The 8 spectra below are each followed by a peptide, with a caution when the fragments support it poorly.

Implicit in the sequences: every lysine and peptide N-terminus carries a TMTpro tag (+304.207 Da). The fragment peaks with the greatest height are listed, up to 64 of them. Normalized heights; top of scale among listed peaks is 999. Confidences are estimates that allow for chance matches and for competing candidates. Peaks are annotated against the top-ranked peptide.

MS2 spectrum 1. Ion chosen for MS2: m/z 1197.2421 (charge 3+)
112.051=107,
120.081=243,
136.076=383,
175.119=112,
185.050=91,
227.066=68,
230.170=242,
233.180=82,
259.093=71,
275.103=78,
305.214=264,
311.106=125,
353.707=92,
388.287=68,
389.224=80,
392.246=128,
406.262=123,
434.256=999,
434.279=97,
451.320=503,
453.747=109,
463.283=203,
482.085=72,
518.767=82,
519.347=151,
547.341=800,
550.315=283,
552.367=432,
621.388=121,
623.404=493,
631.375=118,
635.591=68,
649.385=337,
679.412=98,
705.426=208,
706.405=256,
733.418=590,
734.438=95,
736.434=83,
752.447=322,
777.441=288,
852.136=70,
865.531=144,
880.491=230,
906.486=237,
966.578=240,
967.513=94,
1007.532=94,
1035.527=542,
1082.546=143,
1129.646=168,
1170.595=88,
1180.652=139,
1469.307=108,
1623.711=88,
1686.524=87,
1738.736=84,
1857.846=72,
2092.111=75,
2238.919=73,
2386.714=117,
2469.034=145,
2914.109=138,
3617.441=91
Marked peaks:
ion	m/z
y_1	451.320
y_2	552.367
y_3	623.404
y_4	752.447
y_5	865.531
y_6	966.578
y_7	1129.646
b_1	392.246
b_2	463.283
b_3	550.315
b_4	649.385
b_5	706.405
b_6	777.441
b_7	906.486
b_8	1035.527
b_12	1623.711
y_4-H2O	734.438
b_4-H2O	631.375
a_4	621.388
a_8	1007.532
internal EE	259.093
internal YM(+15.99)	311.106
imm. F	120.081
imm. Y	136.076
whole tag	305.214
Sequence: SASVGAEEYM(+15.99)YDQTSSGTFQYTLEATK picked at isotope +1, highly likely, 90%
PTMs: oxidation on M10
Share of listed intensity explained: 50%
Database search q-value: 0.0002

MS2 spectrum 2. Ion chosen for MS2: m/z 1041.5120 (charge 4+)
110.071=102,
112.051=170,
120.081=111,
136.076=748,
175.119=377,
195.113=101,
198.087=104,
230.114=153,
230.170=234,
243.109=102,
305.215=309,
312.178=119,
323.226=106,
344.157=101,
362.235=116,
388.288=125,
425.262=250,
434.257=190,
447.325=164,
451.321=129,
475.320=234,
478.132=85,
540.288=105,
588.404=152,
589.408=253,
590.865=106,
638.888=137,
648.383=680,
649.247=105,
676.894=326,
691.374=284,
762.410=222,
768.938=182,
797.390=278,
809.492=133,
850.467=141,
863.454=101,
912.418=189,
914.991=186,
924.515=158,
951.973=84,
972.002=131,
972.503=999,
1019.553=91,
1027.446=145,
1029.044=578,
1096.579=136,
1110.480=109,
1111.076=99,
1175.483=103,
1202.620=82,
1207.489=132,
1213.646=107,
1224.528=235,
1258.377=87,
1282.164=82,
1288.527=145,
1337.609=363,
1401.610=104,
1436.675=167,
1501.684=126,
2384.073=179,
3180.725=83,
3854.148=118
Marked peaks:
ion	m/z
y_1	175.119
y_2	312.178
y_3	425.262
y_4	540.288
y_6	797.390
y_7	912.418
y_8	1027.446
y_10	1288.527
y_11	1401.610
b_1	434.257
b_3	691.374
b_4	762.410
b_5	863.454
b_6(2+)	648.383
b_7(2+)	676.894
b_9(2+)	768.938
b_10(2+)	850.467
b_11(2+)	914.991
b_12(2+)	972.503
b_13(2+)	1029.044
y_9-CH4SO	1110.480
y_10-CH4SO	1224.528
y_11-CH4SO	1337.609
y_12-CH4SO	1436.675
internal TQ	230.114
internal QN	243.109
internal TQN	344.157
imm. H	110.071
imm. Y	136.076
whole tag	305.215
Sequence: EAWATKGPSYEDLYTQNVVINM(+15.99)DDQEDLHR picked at isotope +1, highly likely, 95%
PTMs: oxidation on M22
Share of listed intensity explained: 65%
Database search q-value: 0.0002

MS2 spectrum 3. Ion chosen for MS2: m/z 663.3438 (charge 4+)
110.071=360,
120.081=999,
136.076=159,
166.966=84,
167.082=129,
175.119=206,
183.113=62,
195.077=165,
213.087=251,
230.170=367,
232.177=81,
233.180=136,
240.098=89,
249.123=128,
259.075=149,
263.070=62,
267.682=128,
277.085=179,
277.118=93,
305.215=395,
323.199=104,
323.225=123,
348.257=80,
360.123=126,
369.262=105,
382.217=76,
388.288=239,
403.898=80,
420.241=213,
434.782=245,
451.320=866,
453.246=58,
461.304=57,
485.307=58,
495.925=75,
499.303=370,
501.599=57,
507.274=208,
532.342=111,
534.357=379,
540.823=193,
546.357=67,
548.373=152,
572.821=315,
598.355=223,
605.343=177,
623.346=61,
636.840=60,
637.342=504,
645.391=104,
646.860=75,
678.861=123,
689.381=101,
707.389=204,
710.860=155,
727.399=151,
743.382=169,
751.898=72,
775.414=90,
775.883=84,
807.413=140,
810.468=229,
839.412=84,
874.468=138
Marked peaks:
ion	m/z
y_1	451.320
y_2	598.355
y_3	727.399
y_4	874.468
b_1(2+)	369.262
b_2(2+)	434.782
b_3(2+)	499.303
b_6(2+)	710.860
b_8(2+)	839.412
y_2-CH4SO	534.357
y_4-CH4SO	810.468
imm. F	120.081
whole tag	305.215
Sequence: KMEMEM(+31.99)EQVFEM(+15.99)K, about even, 50% / KMEM(+31.99)EMEQVFEM(+15.99)K, about even, 40%
The doubt is over which residue is modified.

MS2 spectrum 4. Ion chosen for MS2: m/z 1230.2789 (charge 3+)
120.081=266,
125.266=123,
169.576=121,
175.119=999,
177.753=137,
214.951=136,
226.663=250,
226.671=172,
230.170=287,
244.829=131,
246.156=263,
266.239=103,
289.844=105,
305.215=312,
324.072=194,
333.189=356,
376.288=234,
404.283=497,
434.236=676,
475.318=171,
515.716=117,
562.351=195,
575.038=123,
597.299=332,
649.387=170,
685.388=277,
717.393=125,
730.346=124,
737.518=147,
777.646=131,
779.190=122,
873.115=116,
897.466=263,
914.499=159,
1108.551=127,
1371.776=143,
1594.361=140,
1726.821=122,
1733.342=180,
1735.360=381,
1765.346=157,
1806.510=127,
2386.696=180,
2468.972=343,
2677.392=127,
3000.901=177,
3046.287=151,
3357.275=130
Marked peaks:
ion	m/z
y_1	175.119
y_11(2+)	717.393
b_1	404.283
b_2	475.318
b_3	562.351
b_4	649.387
b_9	1108.551
y_7-CH4SO	914.499
y_11-CH4SO(2+)	685.388
a_1	376.288
imm. F	120.081
whole tag	305.215
Sequence: VASSSSGNNFLSGSPASPMGDILQTPQFQM(+15.99)RR picked at isotope +1, about even, 45% / VASSSSGNNFLSGSPASPM(+15.99)GDILQTPQFQMRR picked at isotope +1, less likely, 15%
The doubt is over which residue is modified.

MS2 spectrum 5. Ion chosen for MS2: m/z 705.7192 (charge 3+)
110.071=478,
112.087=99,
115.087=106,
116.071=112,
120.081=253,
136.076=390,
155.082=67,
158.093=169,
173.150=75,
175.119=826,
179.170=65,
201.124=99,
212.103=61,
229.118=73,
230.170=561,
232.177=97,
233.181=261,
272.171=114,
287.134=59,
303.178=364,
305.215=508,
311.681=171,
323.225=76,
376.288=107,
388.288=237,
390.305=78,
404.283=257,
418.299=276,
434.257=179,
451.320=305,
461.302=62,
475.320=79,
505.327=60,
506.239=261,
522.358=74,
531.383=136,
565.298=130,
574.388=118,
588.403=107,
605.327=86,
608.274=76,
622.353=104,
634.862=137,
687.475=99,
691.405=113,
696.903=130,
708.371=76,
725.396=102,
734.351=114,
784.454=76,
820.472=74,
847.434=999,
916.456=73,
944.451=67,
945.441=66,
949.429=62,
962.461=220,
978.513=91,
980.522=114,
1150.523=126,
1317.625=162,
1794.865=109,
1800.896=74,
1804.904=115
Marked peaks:
ion	m/z
y_1	175.119
y_4	506.239
y_6	734.351
y_7	847.434
y_8	962.461
y_10	1150.523
b_1	404.283
b_6(2+)	634.862
b_7(2+)	691.405
y_1-NH3	158.093
y_2-NH3	287.134
y_8-H2O	944.451
y_8-NH3	945.441
a_1	376.288
imm. R-NH3	112.087
whole tag	305.215
Sequence: VKEGMN(+0.98)IVEAMER, almost certain, 99%
PTMs: deamidation on N6
Share of listed intensity explained: 37%
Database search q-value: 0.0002

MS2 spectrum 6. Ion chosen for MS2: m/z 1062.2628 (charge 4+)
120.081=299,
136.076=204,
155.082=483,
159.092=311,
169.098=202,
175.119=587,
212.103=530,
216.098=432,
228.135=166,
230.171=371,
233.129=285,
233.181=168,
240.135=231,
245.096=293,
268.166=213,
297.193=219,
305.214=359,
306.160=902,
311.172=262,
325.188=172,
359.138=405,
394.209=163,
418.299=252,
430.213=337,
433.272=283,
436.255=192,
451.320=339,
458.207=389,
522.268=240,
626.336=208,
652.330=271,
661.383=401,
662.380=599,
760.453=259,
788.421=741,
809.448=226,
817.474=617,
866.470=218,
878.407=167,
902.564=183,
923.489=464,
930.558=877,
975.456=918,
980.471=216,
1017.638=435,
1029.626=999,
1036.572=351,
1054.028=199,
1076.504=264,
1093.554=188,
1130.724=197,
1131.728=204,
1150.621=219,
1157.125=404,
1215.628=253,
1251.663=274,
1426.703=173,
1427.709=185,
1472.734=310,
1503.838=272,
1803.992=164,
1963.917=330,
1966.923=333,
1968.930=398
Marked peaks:
ion	m/z
y_1	175.119
y_2	306.160
y_8	878.407
y_9	975.456
y_10	1076.504
b_1	433.272
b_3	662.380
b_4	809.448
b_5	866.470
b_6	923.489
b_7	1036.572
b_8	1150.621
b_9	1251.663
y_14-CH4SO	1426.703
internal PGG	212.103
internal GTG	216.098
internal GGL	228.135
internal PGL	268.166
internal PGGL	325.188
imm. F	120.081
imm. Y	136.076
whole tag	305.214
y_14-CH4SO 13C	1427.709
Sequence: QTQFGGLNTPYPGGLNTPYPGGMTPGLM(+15.99)TPGTGELDMR picked at isotope +2, about even, 40% / QTQFGGLNTPYPGGLN(+0.98)TPYPGGMTPGLM(+15.99)TPGTGELDMR picked at isotope +1, less likely, 25% / QTQFGGLNTPYPGGLNTPYPGGM(+15.99)TPGLMTPGTGELDMR picked at isotope +2, less likely, 20%

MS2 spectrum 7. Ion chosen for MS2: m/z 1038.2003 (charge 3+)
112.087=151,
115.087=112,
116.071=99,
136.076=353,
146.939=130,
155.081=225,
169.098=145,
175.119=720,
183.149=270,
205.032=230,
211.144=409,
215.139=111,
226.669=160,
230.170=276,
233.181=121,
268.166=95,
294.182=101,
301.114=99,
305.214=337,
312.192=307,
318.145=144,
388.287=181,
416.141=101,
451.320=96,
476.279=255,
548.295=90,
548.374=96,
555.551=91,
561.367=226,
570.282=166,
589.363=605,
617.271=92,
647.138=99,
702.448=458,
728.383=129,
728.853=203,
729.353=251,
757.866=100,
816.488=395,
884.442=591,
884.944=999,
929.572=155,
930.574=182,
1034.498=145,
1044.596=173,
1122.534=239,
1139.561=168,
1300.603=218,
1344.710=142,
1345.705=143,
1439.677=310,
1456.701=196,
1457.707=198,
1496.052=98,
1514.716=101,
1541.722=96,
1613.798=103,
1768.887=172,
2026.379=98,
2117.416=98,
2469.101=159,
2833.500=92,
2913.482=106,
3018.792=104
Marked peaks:
ion	m/z
y_1	175.119
y_5	728.383
y_9	1139.561
y_9(2+)	570.282
y_12	1456.701
y_12(2+)	728.853
y_15(2+)	884.442
y_19(2+)	1034.498
b_2	476.279
b_3	589.363
b_4	702.448
b_5	816.488
b_6	929.572
b_7	1044.596
b_11	1344.710
y_4-NH3	548.295
y_9-NH3	1122.534
y_12-NH3	1439.677
a_3	561.367
internal PG	155.081
internal PA	169.098
internal PL-CO	183.149
internal PL	211.144
internal LT	215.139
internal PLT-H2O	294.182
internal N(+0.98)GAG	301.114
internal PLT	312.192
internal PGY	318.145
imm. R-NH3	112.087
imm. Y	136.076
whole tag	305.214
y_12(2+) 13C	729.353
y_15(2+) 13C	884.944
b_6 13C	930.574
b_11 13C	1345.705
y_12 13C	1457.707
Sequence: GNILNLN(+0.98)GAGDPLTPGYPANEYAYRR picked at isotope +1, highly likely, 90%
PTMs: deamidation on N7
Share of listed intensity explained: 74%

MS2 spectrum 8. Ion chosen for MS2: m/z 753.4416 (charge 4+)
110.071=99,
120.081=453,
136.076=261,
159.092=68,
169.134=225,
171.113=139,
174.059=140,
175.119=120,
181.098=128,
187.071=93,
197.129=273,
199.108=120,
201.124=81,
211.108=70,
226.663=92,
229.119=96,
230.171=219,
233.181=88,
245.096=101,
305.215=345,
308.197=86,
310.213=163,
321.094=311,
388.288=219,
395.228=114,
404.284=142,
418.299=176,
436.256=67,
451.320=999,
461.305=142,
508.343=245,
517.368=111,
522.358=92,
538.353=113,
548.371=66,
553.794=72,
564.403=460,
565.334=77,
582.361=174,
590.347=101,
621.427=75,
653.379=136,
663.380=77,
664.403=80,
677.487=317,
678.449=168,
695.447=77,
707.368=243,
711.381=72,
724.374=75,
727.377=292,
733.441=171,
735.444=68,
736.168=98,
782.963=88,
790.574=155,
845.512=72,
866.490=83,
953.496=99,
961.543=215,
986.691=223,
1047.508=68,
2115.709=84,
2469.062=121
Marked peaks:
ion	m/z
y_1	451.320
y_2	508.343
y_3	621.427
y_4	678.449
b_1	404.284
b_2	517.368
b_4	733.441
b_9(2+)	782.963
whole tag	305.215
Sequence: VISELN(+0.98)GKNIEDVIAQGIGK, about even, 55% / VISELNGKN(+0.98)IEDVIAQGIGK, less likely, 30%
The doubt is over which residue is modified.

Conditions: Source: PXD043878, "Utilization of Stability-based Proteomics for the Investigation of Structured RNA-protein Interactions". Sample organism: Homo sapiens. Sample conditions: strain: LNCaP; material: nuclear lysate. Enzyme: trypsin. MS/MS on Orbitrap Exploris 480, fragmentation by HCD.